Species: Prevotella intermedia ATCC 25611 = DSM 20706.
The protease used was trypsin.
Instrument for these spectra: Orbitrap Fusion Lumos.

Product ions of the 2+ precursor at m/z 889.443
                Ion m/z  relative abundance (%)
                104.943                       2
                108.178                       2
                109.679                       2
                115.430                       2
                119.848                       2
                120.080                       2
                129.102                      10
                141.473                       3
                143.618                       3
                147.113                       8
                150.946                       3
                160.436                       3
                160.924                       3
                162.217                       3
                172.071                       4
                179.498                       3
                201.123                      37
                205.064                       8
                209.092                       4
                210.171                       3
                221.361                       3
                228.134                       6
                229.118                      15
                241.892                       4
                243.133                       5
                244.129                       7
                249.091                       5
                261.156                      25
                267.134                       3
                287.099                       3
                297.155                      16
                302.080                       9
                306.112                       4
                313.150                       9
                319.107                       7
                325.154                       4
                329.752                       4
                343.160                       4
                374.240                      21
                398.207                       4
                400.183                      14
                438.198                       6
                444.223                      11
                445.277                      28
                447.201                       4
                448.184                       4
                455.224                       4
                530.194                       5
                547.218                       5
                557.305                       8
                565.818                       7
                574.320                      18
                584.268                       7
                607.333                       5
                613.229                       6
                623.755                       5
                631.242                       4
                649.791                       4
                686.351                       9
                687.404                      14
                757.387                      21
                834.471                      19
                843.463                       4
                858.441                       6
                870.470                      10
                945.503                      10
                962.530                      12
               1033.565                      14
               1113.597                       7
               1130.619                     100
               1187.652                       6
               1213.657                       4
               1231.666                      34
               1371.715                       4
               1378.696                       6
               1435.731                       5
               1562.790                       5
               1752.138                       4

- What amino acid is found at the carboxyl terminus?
  Lysine, i.e. K.

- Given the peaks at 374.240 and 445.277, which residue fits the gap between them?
  The gap equals 71.037 and corresponds to alanine (A), which has a residue mass of 71.037.

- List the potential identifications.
  DLNGM(+15.99)TPAQFLEALNK - confident

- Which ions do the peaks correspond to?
  y10 = 1130.619; a2 = 201.123; y11 = 1231.666; y4 = 445.277; y2 = 261.156; y3 = 374.240; y7 = 834.471; y5 = 574.320; internal-PAQ = 297.155; b2 = 229.118; b4 = 400.183; y6 = 687.404; y9 = 1033.565; y8 = 962.530; internal-PAQF = 444.223; y1-H2O = 129.102; y8-NH3 = 945.503; internal-PAQFLE = 686.351; y1 = 147.113; internal-GM(+15.99) = 205.064; y10-NH3^2 = 557.305; y2-NH3 = 244.129; b6-CH4SO = 584.268; internal-NGM(+15.99) = 319.107; y10^2 = 565.818; y10-NH3 = 1113.597; y12 = 1378.696; internal-LN = 228.134; y13 = 1435.731; y11-H2O^2 = 607.333; internal-M(+15.99)T = 249.091; b5 = 547.218; b5-NH3 = 530.194; internal-LE = 243.133; y11-H2O = 1213.657; b3 = 343.160; internal-TPAQ = 398.207; b6-NH3 = 631.242; b3-H2O = 325.154; internal-GM(+15.99)T = 306.112; internal-NG = 172.071; F immonium = 120.080

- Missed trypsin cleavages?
  No.